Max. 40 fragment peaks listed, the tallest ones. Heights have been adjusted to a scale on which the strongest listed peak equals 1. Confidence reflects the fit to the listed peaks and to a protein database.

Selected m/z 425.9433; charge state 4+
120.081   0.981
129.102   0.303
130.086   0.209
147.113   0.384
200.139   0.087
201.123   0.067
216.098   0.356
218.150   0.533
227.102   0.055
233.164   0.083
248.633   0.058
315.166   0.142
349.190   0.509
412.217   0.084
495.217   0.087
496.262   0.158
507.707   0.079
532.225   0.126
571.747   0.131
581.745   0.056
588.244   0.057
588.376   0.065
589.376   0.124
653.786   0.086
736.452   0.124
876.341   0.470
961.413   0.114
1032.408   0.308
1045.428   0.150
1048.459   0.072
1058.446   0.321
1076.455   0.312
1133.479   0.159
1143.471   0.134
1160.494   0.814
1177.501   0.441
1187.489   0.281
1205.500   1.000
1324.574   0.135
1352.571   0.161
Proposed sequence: TNVPEPAELSEFMAK and a calcium ion in place of two protons (+37.947 Da), position not fixed by the fragments, 90%
Neutral mass: 1699.744 Da
Fragment annotation:
120.081   0.981 imm(F)
129.102   0.303 y(1)-18
130.086   0.209 y(1)-17
147.113   0.384 y(1)
200.139   0.087 y(2)-18
201.123   0.067 y(2)-17
216.098   0.356 b(2)
218.150   0.533 y(2)
227.102   0.055 internal-PE
233.164   0.083 none
248.633   0.058 y(4)^2
315.166   0.142 b(3)
349.190   0.509 y(3)
412.217   0.084 b(4)
495.217   0.087 none
496.262   0.158 y(4)
507.707   0.079 none
532.225   0.126 y(9)^2
571.747   0.131 y(10)-18^2
581.745   0.056 none
588.244   0.057 none
588.376   0.065 none
589.376   0.124 none
653.786   0.086 none
736.452   0.124 none
876.341   0.470 b(8)
961.413   0.114 none
1032.408   0.308 none
1045.428   0.150 y(9)-18
1048.459   0.072 a(10)
1058.446   0.321 b(10)-18
1076.455   0.312 b(10)
1133.479   0.159 none
1143.471   0.134 y(10)-17
1160.494   0.814 y(10)
1177.501   0.441 a(11)
1187.489   0.281 b(11)-18
1205.500   1.000 b(11)
1324.574   0.135 a(12)
1352.571   0.161 b(12)

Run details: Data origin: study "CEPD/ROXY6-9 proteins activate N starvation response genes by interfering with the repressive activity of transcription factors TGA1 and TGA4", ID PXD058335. The biological source of the sample is Arabidopsis thaliana. Experimental condition: strain: Col-0; material: root; treatment: biotin 150 µM, 1 h; extract: streptavidin pull-down of biotinylated proteins. Peptides were produced with trypsin as the protease. These spectra were measured on Q Exactive HF. Fragment m/z values are singly charged equivalents where a charge could be assigned, and as recorded otherwise.